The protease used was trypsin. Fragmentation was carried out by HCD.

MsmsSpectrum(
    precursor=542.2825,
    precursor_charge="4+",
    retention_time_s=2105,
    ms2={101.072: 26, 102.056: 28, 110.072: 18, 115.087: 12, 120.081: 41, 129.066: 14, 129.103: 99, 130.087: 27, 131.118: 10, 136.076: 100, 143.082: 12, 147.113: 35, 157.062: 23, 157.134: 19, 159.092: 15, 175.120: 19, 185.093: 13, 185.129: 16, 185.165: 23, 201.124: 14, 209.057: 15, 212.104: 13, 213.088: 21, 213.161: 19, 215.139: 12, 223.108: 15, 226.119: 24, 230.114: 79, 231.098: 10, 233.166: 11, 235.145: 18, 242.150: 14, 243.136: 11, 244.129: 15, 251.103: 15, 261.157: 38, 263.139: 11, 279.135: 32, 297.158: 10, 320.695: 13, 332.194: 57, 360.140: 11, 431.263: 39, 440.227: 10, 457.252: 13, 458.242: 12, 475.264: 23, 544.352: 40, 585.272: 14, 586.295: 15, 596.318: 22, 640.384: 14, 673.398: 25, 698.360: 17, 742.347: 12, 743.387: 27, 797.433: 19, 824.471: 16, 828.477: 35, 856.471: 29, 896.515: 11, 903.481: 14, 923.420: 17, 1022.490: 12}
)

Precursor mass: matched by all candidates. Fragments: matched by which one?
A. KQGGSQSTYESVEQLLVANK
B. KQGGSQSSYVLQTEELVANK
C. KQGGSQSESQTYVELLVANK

B fits best. Matched b and y ion counts: 7 for A, 11 for B and 7 for C.

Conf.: firm
Assigned peaks: y1 at 147.113, y2 at 261.157, y3 at 332.194, y4 at 431.263, y5 at 544.352, y6 at 673.398, y8 at 903.481, b5 at 458.242, b6 at 586.295, b9 at 923.420, b10 at 1022.490, y1-H2O at 129.103, y1-NH3 at 130.087, y2-NH3 at 244.129, b3-NH3 at 297.158, b5-H2O at 440.227, b8-H2O at 742.347, TEE internal at 360.140, imm Q at 101.072, imm E at 102.056, imm Y at 136.076